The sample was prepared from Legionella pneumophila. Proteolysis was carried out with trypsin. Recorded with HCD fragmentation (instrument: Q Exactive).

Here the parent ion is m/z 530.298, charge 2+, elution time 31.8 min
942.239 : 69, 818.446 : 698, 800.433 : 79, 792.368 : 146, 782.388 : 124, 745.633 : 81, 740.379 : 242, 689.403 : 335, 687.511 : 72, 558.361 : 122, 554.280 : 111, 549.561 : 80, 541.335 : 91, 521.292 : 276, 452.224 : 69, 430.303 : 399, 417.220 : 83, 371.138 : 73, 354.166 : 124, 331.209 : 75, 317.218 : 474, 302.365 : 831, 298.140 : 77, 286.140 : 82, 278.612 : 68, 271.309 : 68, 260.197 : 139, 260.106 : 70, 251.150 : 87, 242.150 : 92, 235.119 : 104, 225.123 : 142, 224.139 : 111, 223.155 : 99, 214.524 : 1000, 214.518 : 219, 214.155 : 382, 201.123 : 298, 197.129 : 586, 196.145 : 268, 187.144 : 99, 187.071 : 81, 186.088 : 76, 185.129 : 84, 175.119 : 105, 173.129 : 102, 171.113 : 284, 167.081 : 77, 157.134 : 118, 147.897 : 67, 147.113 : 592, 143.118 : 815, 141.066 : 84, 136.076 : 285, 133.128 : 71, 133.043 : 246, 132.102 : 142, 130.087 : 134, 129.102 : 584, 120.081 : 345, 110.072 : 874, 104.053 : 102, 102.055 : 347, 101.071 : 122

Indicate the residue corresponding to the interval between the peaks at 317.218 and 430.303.
Difference 113.085, in line with leucine or isoleucine (L/I) (residue mass 113.084).

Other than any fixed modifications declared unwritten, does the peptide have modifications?
No.

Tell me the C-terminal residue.
K = lysine.

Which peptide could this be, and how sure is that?
QLEMQLGLK
Confidence: firm

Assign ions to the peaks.
y1 at 147.113, y2 at 260.197, y3 at 317.218, y4 at 430.303, y5 at 558.361, y6 at 689.403, y7 at 818.446, b2 at 242.150, y1-H2O at 129.102, y1-NH3 at 130.087, y5-NH3 at 541.335, y7-H2O at 800.433, b2-H2O at 224.139, b2-NH3 at 225.123, b3-NH3 at 354.166, b7-H2O at 782.388, a1 at 101.071, a2 at 214.155, p-H2O++ at 521.292, imm(E) at 102.055, imm(M) at 104.053

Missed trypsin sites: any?
No missed cleavages.